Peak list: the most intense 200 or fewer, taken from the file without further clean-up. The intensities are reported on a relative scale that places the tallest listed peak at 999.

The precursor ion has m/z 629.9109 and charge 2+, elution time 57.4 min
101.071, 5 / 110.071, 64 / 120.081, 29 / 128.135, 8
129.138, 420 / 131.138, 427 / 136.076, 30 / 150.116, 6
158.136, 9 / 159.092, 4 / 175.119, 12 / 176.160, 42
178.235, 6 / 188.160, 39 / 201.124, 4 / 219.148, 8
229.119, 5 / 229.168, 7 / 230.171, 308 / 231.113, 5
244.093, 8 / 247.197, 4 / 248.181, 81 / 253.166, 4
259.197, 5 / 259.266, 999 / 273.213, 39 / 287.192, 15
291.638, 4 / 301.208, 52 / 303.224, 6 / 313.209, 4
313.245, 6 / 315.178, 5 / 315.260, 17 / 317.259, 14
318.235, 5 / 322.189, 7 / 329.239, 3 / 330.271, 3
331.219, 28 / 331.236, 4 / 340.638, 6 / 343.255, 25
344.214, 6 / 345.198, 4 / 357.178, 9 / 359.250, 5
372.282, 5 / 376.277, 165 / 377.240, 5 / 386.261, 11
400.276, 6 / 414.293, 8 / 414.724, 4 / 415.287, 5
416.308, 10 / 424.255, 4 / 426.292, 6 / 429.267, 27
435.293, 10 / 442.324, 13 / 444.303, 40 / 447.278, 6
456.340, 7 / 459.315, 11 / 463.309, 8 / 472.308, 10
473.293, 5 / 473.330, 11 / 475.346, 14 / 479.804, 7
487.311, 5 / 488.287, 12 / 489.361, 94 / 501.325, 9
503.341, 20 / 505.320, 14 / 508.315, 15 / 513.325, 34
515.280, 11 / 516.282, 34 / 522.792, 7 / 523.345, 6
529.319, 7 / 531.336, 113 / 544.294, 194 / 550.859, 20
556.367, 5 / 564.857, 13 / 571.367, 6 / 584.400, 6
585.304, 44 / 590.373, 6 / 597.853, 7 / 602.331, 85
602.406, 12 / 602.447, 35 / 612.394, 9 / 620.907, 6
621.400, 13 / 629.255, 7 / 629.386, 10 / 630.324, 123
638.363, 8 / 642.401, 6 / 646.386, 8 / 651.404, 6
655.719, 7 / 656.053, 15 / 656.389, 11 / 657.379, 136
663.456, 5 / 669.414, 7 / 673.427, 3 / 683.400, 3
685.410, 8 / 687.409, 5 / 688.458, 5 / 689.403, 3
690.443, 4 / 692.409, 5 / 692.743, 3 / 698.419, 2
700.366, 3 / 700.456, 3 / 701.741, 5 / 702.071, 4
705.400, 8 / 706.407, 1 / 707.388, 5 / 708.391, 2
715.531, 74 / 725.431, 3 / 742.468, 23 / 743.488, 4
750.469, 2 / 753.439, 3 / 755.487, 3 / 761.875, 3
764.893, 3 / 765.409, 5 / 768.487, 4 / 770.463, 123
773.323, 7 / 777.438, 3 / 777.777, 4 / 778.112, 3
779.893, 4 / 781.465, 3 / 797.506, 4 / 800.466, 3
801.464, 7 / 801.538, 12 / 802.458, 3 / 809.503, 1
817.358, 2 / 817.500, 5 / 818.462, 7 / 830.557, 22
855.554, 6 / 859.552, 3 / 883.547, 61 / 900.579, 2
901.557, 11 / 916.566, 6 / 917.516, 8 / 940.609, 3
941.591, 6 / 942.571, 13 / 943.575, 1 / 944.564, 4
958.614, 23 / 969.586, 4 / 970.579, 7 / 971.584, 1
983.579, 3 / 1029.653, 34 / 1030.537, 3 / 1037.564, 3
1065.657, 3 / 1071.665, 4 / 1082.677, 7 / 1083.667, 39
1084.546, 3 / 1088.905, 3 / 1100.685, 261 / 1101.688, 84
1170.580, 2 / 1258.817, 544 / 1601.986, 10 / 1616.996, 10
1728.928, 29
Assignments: imm(Q) at 101.071, reporter ion at 128.135, reporter ion at 129.138, reporter ion at 131.138, tag ion at 230.171, a1 at 273.213, b1 at 301.208, QDL internal at 357.178, y1-NH3 at 359.250, y1 at 376.277, b2 at 429.267, y2 at 489.361, b3 at 544.294, y3 at 602.447, prec-H2O²⁺ at 620.907, prec-NH3²⁺ at 621.400, a4 at 629.386, b4 at 657.379, y4 at 715.531, a5 at 742.468, b5-NH3 at 753.439, b5 at 770.463, y5 at 830.557, a6 at 855.554, b6 at 883.547, y6-H2O at 940.609, y6-NH3 at 941.591, y6 at 958.614, prec at 1258.817
Best hit: [TMT6plex]-AQDLILK[TMT6plex], probability 0.99
Modified residues: a TMT 6/10/11-plex tag on the N-terminus and a TMT 6/10/11-plex tag on K7 | Formula: C52[13C]8H105N11[15N]2O15 | Calculated monoisotopic mass: 1257.8062 Da | Precursor mass error: +0.8 ppm | Share of listed intensity explained: 47% | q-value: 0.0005 | Protein match: Putative amidohydrolase YtcJ (ytcJ, O34355) | Species: Bacillus subtilis | Observed mass: 1257.807 Da | Stretches of unproven order: none

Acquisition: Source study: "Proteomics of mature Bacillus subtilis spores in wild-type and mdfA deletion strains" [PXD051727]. The sample is from Bacillus subtilis PY79. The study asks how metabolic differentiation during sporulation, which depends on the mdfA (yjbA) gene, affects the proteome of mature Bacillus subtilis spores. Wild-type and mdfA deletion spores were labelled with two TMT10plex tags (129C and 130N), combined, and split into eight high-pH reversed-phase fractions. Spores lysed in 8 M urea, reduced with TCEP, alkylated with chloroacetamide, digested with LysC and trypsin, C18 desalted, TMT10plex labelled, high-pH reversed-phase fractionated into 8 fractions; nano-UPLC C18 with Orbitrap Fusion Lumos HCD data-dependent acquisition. Conditions of this sample: strain: PY79; material: mature spores; extract: high pH reversed-phase peptide fraction; fraction: 5. The digest was prepared with trypsin.